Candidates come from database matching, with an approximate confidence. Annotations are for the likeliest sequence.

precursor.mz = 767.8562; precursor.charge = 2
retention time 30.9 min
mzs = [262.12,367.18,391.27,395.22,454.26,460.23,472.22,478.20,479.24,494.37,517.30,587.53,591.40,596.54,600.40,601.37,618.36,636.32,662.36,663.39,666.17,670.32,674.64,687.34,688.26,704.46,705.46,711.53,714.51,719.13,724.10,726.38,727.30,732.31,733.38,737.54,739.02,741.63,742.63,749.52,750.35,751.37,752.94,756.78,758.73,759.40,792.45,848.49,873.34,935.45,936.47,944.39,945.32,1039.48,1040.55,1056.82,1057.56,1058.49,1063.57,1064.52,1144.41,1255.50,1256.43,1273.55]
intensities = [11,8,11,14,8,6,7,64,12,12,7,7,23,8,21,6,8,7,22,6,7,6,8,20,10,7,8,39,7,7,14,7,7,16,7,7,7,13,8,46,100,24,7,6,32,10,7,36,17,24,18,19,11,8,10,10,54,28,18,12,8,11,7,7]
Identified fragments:
y(2) +SR 262.12
y(3) +E 391.27
y(4) +S 478.20
y(5) +L 591.40
y(6) +A 662.36
y(8) +GE 848.49
y(9) +S 935.45
y(10) +Q 1063.57
y(11)(2+) +Q 596.54
y(13)(2+) +TE 711.53
b(4) 472.22
b(5) +Q 600.40
b(6) +S 687.34
b(8) +GE 873.34
b(9) +A 944.39
b(10) +L 1057.56
b(11) +S 1144.41
b(12) +E 1273.55
y(4)-H2O 460.23
b(4)-H2O 454.26
b(6)-NH3 670.32
b(7)-H2O 726.38
b(10)-H2O 1039.48
b(10)-NH3 1040.55
b(12)-H2O 1255.50
p-H2O(2+) 758.73
y(4) iso1 479.24
b(5) iso1 601.37
y(6) iso1 663.39
b(6) iso1 688.26
b(9) iso1 945.32
b(10) iso1 1058.49
y(10) iso1 1064.52
b(12)-H2O iso1 1256.43
Assignment: [Acetyl]-ATEQQSGEALSESR - 99%
PTMs: acetylation on the N-terminus | Share of listed intensity explained: 59% | Bond coverage: 10 of 13 | Organism: Haloferax volcanii

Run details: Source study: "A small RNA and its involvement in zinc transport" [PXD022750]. The sample comes from Haloferax volcanii. The sample: strain: H66; genotype: wild type; material: cells; extract: cytosolic fraction; medium: Hv-Ca medium with uracil; time: exponential phase (OD650 0.6-0.74). Proteolysis was carried out with trypsin. The peptide ions were fragmented by CID; the mass spectrometer was LTQ Orbitrap Velos. Fragment tolerance: 0.5 m/z.